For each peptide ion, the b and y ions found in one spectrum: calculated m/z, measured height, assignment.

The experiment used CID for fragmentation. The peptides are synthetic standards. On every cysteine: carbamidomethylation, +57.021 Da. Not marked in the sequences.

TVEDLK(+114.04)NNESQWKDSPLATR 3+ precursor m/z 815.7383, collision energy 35
276.167	23	y2
330.166	57	b3
347.204	34	y3
380.203	23	y7++
400.711	23	b6++
444.251	103	y8++
445.193	184	b4
457.733	23	b7++
460.288	11	y4
514.754	23	b8++
537.291	161	y9++
557.341	299	y5
558.277	138	b5
579.275	11	b9++
601.320	57	y10++
622.791	46	b10++
644.373	999	y6
686.821	69	b11++
709.357	195	y12++
759.400	528	y7
766.379	276	y13++
779.860	126	b12++
800.415	207	b6
823.400	608	y14++
843.908	11	b13++
887.495	241	y8
901.421	115	b14++
914.458	80	b7
944.937	941	b15++
993.464	57	b16++
1001.011	838	y16++
1028.501	57	b8
1050.006	126	b17++
1058.525	666	y17++
1073.574	172	y9
1085.524	46	b18++
1123.046	999	y18++
1136.048	23	b19++
1157.543	103	b9
1172.580	23	y19++
1201.632	34	y10
1244.575	34	b10
1288.664	46	y11
1372.634	69	b11
1558.713	23	b12

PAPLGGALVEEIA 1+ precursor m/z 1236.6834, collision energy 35
436.255	20	b5
493.277	10	b6
564.314	70	b7
677.398	130	b8
776.466	280	b9
858.457	10	y9
905.509	200	b10
1034.552	589	b11
1068.594	450	y11
1139.631	20	y12
1147.636	999	b12

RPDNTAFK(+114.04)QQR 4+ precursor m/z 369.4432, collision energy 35
175.119	70	y1
185.098	10	b3++
216.122	20	y3++
254.161	160	b2
274.152	50	y5+++
292.643	110	b5++
297.831	50	y6+++
303.178	140	y2
328.162	220	b6++
331.514	70	y7+++
348.846	70	b8+++
369.188	20	b3
369.528	10	y8+++
391.532	30	b9+++
401.696	180	b7++
407.871	70	y9+++
410.725	999	y5++
431.236	120	y3
434.218	10	b10+++
440.221	10	y10+++
446.243	290	y6++
483.231	80	b4
496.767	50	y7++
584.279	40	b5

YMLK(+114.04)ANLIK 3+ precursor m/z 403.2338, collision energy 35
147.113	60	y1
260.197	70	y2
295.111	220	b2
325.670	150	b4++
361.189	30	b5++
373.281	70	y3
408.195	30	b3
418.210	20	b6++
457.295	999	y7++
474.752	80	b7++
487.324	90	y4
522.815	200	y8++
531.294	30	b8++
558.361	140	y5
650.333	10	b4
948.497	20	b7

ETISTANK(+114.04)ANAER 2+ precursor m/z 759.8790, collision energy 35
231.098	20	b2
304.162	200	y2
344.182	80	b3
375.199	310	y3
431.214	50	b4
458.733	30	y7++
480.243	20	b8++
489.242	629	y4
494.252	60	y8++
532.261	40	b5
544.776	150	y9++
560.279	999	y5
572.783	10	b10++
588.292	749	y10++
603.298	50	b6
644.834	709	y11++
695.358	140	y12++
717.341	60	b7
802.417	410	y6
916.460	859	y7
959.479	220	b8
987.497	729	y8
1030.516	260	b9
1088.544	460	y9
1144.559	120	b10
1175.576	430	y10
1215.596	80	b11
1288.660	50	y11
1344.639	120	b12

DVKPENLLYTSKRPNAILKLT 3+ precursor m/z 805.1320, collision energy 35
361.245	10	y3
658.450	10	y6
671.414	20	y12++
683.336	20	b6
694.875	200	b12++
752.946	10	y13++
772.493	30	y7
796.420	100	b7
866.030	20	y15++
869.545	20	y8
913.992	20	b16++
923.051	30	y16++
970.534	80	b17++
987.573	20	y17++
1027.076	220	b18++
1036.099	999	y18++
1091.123	90	b19++
1100.147	50	y19++

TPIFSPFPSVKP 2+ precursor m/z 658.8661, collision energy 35
244.166	300	y2
312.192	110	b3
386.224	40	y7++
430.266	50	y4
459.260	170	b4
503.274	40	y9++
527.319	500	y5
546.292	240	b5
559.816	80	y10++
601.334	480	b11++
608.342	40	y11++
643.345	80	b6
771.440	300	y7
790.413	330	b7
858.472	360	y8
974.498	40	b9
1005.540	390	y9
1073.567	999	b10
1118.625	40	y10
1201.662	210	b11

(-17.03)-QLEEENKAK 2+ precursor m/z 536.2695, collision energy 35
218.150	250	y2
225.123	280	b2
230.648	10	y4++
295.169	10	y5++
346.245	170	y3
354.166	400	b3
359.690	220	y6++
424.211	330	y7++
427.698	10	b7++
460.288	799	y4
463.217	20	b8++
480.753	50	y8++
483.209	250	b4
589.330	999	y5
612.251	120	b5
718.373	829	y6
726.294	50	b6
847.416	140	y7
854.389	110	b7
925.426	599	b8

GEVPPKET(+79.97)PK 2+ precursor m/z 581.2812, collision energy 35
187.071	40	b2
244.166	170	y2
286.140	40	b3
304.674	30	b6++
341.662	20	y5++
369.195	10	b7++
383.193	10	b4
390.189	90	y6++
425.180	30	y3
438.715	999	y7++
480.245	20	b5
488.249	470	y8++
508.228	60	b9++
552.770	110	y9++
554.222	170	y4
682.317	30	y5
737.383	20	b7
779.370	150	y6
876.423	220	y7
918.397	40	b8
975.491	20	y8
1015.450	20	b9

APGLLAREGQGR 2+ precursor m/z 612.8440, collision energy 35
175.119	57	y1
226.119	149	b3
232.140	80	y2
339.203	195	b4
340.216	23	b7++
351.686	23	y6++
360.199	92	y3
387.204	46	y7++
417.220	999	y4
433.248	34	b9++
443.746	57	y8++
452.287	195	b5
497.277	69	b10++
500.288	103	y9++
523.324	92	b6
525.788	57	b11++
528.799	700	y10++
546.263	459	y5
577.325	344	y11++
679.425	218	b7
702.364	46	y6
773.401	80	y7
808.468	689	b8
865.489	92	b9
886.485	69	y8
993.548	92	b10
999.569	11	y9
1050.569	379	b11
1056.591	23	y10

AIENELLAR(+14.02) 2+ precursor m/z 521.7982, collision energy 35
185.128	260	b2
189.135	160	y1
243.674	20	y4++
260.172	559	y2
314.171	80	b3
373.256	480	y3
428.214	60	b4
429.738	450	y7++
486.340	639	y4
557.257	280	b5
615.382	150	y5
670.341	180	b6
729.425	460	y6
783.425	210	b7
854.462	150	b8
858.468	999	y7

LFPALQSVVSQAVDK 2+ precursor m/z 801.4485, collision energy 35
262.140	10	y2
361.208	20	y3
432.245	30	y4
542.334	40	b5
560.304	20	y5
647.336	100	y6
670.392	50	b6
671.372	999	y13++
744.906	30	y14++
746.404	110	y7
757.424	20	b7
845.473	30	y8
856.493	40	b8
932.505	80	y9
955.561	50	b9
1042.593	20	b10
1060.563	90	y10
1170.652	20	b11
1173.647	30	y11
1241.689	20	b12
1340.757	30	b13
1341.737	80	y13
1455.784	10	b14

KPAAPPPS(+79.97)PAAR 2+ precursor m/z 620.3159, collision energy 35
226.155	190	b2
297.192	50	b3
317.193	10	y3
368.229	360	b4
388.179	70	y7++
414.246	220	y4
436.705	100	y8++
462.223	40	b9++
465.282	20	b5
472.223	30	y9++
497.742	90	b10++
507.742	80	y10++
533.260	30	b11++
556.268	90	y11++
562.335	999	b6
581.244	270	y5
678.297	50	y6
775.350	110	y7
826.386	60	b8
872.403	430	y8
943.440	60	y9
994.476	10	b10
1014.477	180	y10
1065.513	30	b11
1111.530	20	y11

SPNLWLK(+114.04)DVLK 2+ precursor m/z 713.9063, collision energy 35
260.197	60	y2
299.135	80	b3
358.719	20	y5++
359.265	100	y3
412.219	250	b4
415.261	10	y6++
474.292	250	y4
508.300	80	y7++
534.777	30	b8++
564.842	100	y8++
584.311	40	b9++
598.298	230	b5
621.864	190	y9++
640.854	20	b10++
670.390	150	y10++
716.430	20	y5
829.514	839	y6
953.520	140	b7
1015.594	999	y7
1068.547	80	b8
1128.678	230	y8
1167.616	80	b9
1242.720	90	y9
1280.700	150	b10